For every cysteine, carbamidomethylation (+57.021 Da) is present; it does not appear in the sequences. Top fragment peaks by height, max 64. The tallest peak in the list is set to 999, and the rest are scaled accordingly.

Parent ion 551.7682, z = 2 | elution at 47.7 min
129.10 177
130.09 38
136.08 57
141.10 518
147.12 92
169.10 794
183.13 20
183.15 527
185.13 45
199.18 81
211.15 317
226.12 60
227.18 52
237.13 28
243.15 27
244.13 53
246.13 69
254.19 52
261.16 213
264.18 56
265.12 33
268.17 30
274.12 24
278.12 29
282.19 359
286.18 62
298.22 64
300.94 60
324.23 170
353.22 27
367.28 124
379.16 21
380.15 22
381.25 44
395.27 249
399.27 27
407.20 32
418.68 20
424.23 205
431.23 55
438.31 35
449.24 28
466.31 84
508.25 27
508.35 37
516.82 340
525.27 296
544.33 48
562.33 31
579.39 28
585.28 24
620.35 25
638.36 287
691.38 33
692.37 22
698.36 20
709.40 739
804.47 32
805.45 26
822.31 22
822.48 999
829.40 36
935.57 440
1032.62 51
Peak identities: 147.12 (y1 +K), 585.28 (y5), 698.36 (y6 +L), 829.40 (y7 +M), 274.12 (b2 +CL), 129.10 (y1-H2O), 130.09 (y1-NH3), 246.13 (a2), 136.08 (Imm-Y)
Ranking:
* CLMLGYSMK, probability 0.90
Mods: only the fixed ones
Precursor error: +17.9 ppm
Share of listed intensity explained: 6%
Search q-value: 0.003
Measured neutral mass: 1101.522 Da
Residues the ladder does not order: C1-L2, G5-M8
Another precursor seems to contribute: APILALTYNK [z=2] - 169.10 (b2), 261.16 (y2), 282.19 (b3), 395.27 (b4), 424.23 (y3), 466.31 (b5), 525.27 (y4), 579.39 (b6), 638.36 (y5), 709.40 (y6), 822.48 (y7), 935.57 (y8), 1032.62 (y9)

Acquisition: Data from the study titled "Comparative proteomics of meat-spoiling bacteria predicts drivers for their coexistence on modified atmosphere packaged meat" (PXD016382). Sample details: material: bacterial cells; medium: meat simulation medium; time: exponential growth phase. The proteins had been digested by trypsin. The peptide ions were fragmented by HCD; the mass spectrometer was Q Exactive HF-X.